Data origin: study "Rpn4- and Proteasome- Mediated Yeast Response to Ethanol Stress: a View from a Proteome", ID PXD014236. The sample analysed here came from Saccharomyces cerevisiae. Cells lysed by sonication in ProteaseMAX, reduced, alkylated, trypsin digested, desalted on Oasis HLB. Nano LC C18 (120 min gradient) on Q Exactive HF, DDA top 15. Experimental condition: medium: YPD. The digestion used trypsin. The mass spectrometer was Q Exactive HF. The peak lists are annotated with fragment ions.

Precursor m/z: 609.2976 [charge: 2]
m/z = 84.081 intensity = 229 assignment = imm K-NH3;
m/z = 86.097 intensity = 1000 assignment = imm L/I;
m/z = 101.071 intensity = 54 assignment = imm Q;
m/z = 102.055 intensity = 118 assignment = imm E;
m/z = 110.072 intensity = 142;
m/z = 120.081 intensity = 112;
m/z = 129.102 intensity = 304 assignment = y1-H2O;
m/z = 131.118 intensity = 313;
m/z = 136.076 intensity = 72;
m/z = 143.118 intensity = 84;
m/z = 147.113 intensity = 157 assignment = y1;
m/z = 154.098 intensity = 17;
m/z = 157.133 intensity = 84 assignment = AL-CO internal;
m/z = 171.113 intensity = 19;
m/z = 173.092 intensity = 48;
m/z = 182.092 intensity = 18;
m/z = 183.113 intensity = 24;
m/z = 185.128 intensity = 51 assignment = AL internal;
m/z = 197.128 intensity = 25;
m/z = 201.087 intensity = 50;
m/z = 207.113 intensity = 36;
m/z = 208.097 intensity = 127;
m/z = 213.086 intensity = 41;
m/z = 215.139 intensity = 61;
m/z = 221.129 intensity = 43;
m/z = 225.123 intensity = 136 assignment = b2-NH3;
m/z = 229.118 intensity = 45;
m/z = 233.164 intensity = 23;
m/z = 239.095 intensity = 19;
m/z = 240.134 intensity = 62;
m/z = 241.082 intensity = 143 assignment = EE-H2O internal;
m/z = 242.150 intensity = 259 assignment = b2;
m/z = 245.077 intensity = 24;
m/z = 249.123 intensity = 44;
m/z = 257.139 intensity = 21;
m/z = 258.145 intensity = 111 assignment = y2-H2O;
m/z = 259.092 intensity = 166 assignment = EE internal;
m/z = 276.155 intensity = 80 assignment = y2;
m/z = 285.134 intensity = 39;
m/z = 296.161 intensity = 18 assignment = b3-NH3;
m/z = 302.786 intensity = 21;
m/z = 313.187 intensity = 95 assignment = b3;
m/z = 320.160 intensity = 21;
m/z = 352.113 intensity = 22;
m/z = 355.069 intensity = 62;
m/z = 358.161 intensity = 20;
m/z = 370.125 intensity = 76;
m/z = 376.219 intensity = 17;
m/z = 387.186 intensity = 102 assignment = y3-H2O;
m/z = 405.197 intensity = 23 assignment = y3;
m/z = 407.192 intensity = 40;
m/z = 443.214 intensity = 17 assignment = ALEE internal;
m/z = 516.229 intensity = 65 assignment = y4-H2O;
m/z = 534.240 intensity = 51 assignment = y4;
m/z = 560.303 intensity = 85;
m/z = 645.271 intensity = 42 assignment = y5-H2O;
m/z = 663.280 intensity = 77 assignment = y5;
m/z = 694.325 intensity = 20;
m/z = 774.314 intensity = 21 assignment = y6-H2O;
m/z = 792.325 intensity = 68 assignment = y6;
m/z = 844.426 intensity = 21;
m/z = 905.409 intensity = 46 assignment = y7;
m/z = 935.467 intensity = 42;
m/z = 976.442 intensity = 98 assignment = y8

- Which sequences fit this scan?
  {"LQALEEEEEK": 0.99}

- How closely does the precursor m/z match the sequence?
  Against the calculated m/z of 609.2984, the error is -1.4 ppm.

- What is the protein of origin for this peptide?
  Nucleolar GTP-binding protein 1 (NOG1, Q02892), residues 453 to 462.

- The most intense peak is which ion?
  The ion at m/z 86.097 is imm L/I, corresponding to the immonium ion of leucine or isoleucine.